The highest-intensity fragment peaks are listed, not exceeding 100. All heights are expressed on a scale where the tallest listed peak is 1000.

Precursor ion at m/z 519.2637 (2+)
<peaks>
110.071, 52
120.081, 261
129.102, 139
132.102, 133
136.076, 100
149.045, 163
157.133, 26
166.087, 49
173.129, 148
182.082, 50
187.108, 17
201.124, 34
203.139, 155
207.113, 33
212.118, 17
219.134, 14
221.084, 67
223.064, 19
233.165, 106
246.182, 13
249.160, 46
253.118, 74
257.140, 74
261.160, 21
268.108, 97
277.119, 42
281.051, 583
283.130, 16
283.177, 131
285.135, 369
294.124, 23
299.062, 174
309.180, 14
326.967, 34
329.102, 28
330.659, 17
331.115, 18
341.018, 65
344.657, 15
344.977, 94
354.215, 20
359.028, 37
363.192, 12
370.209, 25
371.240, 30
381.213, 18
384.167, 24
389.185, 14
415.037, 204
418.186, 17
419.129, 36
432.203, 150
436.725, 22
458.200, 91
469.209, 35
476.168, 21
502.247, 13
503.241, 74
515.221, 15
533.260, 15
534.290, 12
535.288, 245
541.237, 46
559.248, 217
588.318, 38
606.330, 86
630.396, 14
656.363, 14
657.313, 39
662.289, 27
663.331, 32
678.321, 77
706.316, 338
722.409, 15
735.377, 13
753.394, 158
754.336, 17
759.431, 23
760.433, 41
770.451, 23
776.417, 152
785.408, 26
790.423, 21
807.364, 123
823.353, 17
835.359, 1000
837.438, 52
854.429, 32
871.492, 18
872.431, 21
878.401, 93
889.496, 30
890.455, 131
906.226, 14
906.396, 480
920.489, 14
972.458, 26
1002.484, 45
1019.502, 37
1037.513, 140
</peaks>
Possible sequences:
#1 FHFAPGKSF (prob. 99%)
Theoretical neutral mass: 1036.5131 Da | Cleavages seen: 7 of 8 | Protein match: Endoplasmic reticulum-Golgi intermediate compartment protein 3 (ERGIC3, Q9Y282) | Residues: 214-222 | Residues whose order the peaks leave open: P5-G6
Interpreted peaks:
ion	m/z
y1	166.087
y2	253.118
y3	381.213
y5	535.288
y6	606.330
y7	753.394
y8	890.455
b2	285.135
b3	432.203
b4	503.241
b6	657.313
b7	785.408
b8	872.431
b8 2+	436.725
y6-H2O	588.318
y7-H2O	735.377
b8-H2O	854.429
a2	257.140
internal PGK	283.177
internal APGK	354.215
internal PGKS	370.209
H immonium	110.071
F immonium	120.081
Likely co-fragmented peptide: RADDTFEAL (2+), giving y1 132.102, y2 203.139, b4 458.200, b5 559.248, b6 706.316, b7 835.359, b8 906.396

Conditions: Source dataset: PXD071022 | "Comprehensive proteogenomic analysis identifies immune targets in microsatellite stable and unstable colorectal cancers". The sample derives from Homo sapiens. The sample: material: primary tumor tissue (colon); clinical group: colorectal adenocarcinoma; extract: HLA class I peptides (W6/32 immunoprecipitation). The experiment did not involve protease digestion of the sample. Mass spectrometer: Orbitrap Ascend.